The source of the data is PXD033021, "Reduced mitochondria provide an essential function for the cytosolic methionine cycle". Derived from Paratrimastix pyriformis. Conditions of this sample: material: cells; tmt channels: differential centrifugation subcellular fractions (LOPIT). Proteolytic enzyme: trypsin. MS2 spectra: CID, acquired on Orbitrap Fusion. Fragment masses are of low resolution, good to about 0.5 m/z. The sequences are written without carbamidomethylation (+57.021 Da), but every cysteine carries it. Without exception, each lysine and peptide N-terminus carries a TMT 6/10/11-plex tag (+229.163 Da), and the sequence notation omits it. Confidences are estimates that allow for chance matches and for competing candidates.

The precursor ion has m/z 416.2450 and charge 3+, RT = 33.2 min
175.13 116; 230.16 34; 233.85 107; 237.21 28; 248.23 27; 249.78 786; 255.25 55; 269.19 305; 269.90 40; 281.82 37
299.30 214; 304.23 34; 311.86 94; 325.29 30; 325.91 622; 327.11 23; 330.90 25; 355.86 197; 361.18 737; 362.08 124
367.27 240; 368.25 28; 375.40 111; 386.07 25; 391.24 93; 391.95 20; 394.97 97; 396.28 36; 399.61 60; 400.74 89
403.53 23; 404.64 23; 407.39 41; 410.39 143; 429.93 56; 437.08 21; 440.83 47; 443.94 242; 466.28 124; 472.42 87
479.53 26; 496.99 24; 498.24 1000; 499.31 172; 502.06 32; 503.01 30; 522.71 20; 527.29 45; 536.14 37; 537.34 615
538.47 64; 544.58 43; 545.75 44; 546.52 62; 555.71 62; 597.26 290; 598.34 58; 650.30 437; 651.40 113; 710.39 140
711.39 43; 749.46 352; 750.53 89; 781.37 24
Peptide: HVALVHGER
Assignment confidence: 0.99
PTMs: only the fixed ones
Precursor mass error: -1.1 ppm
Bonds covered: 8 of 8
Neutral mass: 1245.713 Da
Residues the ladder does not order: none
Fragment ions:
175.13 116 y1; 230.16 34 none; 233.85 107 b2++; 237.21 28 none; 248.23 27 none; 249.78 786 y4++; 255.25 55 none; 269.19 305 b3++; 269.90 40 none; 281.82 37 none
299.30 214 y5++; 304.23 34 y2; 311.86 94 none; 325.29 30 none; 325.91 622 b4++; 327.11 23 none; 330.90 25 none; 355.86 197 y6++; 361.18 737 y3; 362.08 124 y3 iso1
367.27 240 b1; 368.25 28 b1 iso1; 375.40 111 b5++; 386.07 25 none; 391.24 93 y7++; 391.95 20 none; 394.97 97 none; 396.28 36 none; 399.61 60 none; 400.74 89 none
403.53 23 none; 404.64 23 none; 407.39 41 none; 410.39 143 parent-H2O+++; 429.93 56 none; 437.08 21 none; 440.83 47 y8++; 443.94 242 b6++; 466.28 124 b2; 472.42 87 b7++
479.53 26 none; 496.99 24 none; 498.24 1000 y4; 499.31 172 y4 iso1; 502.06 32 none; 503.01 30 none; 522.71 20 none; 527.29 45 none; 536.14 37 none; 537.34 615 b3
538.47 64 b3 iso1; 544.58 43 none; 545.75 44 none; 546.52 62 none; 555.71 62 none; 597.26 290 y5; 598.34 58 y5 iso1; 650.30 437 b4; 651.40 113 b4 iso1; 710.39 140 y6
711.39 43 y6 iso1; 749.46 352 b5; 750.53 89 b5 iso1; 781.37 24 y7